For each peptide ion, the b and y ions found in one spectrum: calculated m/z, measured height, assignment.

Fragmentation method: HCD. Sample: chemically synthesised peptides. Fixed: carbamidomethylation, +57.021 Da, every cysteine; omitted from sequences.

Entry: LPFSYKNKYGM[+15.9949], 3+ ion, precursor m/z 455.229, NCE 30
1153.535[4] = y9
1006.466[19] = y8
919.434[6] = y7
756.371[12] = y6
628.276[22] = y5
625.797[100] = y10^2+
577.271[55] = y9^2+
514.233[7] = y4
503.737[26] = y8^2+
460.221[7] = y7^2+
445.245[1] = b4
386.138[9] = y3
378.689[4] = y6^2+
358.213[1] = b3
223.075[12] = y2
211.144[5] = b2
166.053[13] = y1

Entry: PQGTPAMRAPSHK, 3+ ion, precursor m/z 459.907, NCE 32
1152.594[6] = y11
1095.573[5] = y10
1094.541[5] = b11
1007.509[7] = b10
994.525[46] = y9
910.456[3] = b9
897.472[10] = y8
839.419[2] = b8
826.435[6] = y7
695.395[4] = y6
640.830[47] = y12^2+
616.304[7] = b12^2+
576.801[84] = y11^2+
548.290[19] = y10^2+
547.774[11] = b11^2+
539.294[19] = y5
497.766[100] = y9^2+
481.241[5] = b5
468.257[10] = y4
455.732[5] = b9^2+
449.240[3] = y8^2+
420.213[2] = b8^2+
413.721[2] = y7^2+
384.188[15] = b4
371.204[4] = y3
284.172[15] = y2
283.140[12] = b3
226.119[61] = b2
147.113[40] = y1

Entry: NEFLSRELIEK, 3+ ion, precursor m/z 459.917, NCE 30
987.583[1] = y8
874.499[6] = y7
632.351[18] = y10^2+
631.366[4] = y5
567.830[62] = y9^2+
502.324[4] = y4
494.295[100] = y8^2+
437.753[58] = y7^2+
394.237[4] = y6^2+
391.161[2] = b3
389.239[11] = y3
276.155[17] = y2
244.093[14] = b2
147.113[29] = y1

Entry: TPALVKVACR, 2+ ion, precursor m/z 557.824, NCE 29
1013.592[2] = y9
916.540[40] = y8
845.503[38] = y7
732.419[84] = y6
709.461[4] = b7
633.350[98] = y5
610.392[3] = b6
507.300[100] = y9^2+
505.255[50] = y4
482.297[28] = b5
458.773[38] = y8^2+
423.255[15] = y7^2+
406.187[20] = y3
383.229[39] = b4
366.713[3] = y6^2+
355.234[14] = b7^2+
335.150[3] = y2
317.179[3] = y5^2+
270.145[45] = b3
199.108[21] = b2
175.119[11] = y1

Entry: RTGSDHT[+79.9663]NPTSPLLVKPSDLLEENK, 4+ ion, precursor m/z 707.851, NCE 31
1594.905[3] = y14
1271.684[7] = y11
1172.616[14] = y10
1044.521[100] = y9
997.544[7] = y18^2+
949.352[5] = b8
947.468[11] = y8
940.522[27] = y17^2+
891.996[7] = y16^2+
891.432[4] = y24^3+
860.436[5] = y7
841.472[12] = y15^2+
828.891[7] = b15^2+
797.956[14] = y14^2+
779.357[30] = b14^2+
771.389[6] = y20^3+
745.409[9] = y6
722.814[53] = b13^2+
692.888[3] = y12^2+
666.272[5] = b12^2+
654.295[20] = b6
636.346[3] = y11^2+
632.325[5] = y5
627.351[7] = y17^3+
617.746[12] = b11^2+
586.812[18] = y10^2+
574.230[6] = b10^2+
523.706[4] = b9^2+
522.764[26] = y9^2+
519.241[8] = y4
517.237[26] = b5
475.180[14] = b8^2+
418.158[9] = b7^2+
390.198[6] = y3
327.651[11] = b6^2+
261.156[16] = y2
147.113[7] = y1

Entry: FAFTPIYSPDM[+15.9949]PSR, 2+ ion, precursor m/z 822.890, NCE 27
1426.667[2] = y12
1279.599[8] = y11
1178.551[100] = y10
1081.498[7] = y9
968.414[32] = y8
927.461[1] = b8
840.429[2] = b7
805.351[31] = y7
718.319[22] = y6
677.366[3] = b6
640.303[21] = y11^2+
589.779[60] = y10^2+
564.282[3] = b5
506.239[10] = y4
484.711[1] = y8^2+
467.229[33] = b4
366.181[30] = b3
359.204[7] = y3
219.113[31] = b2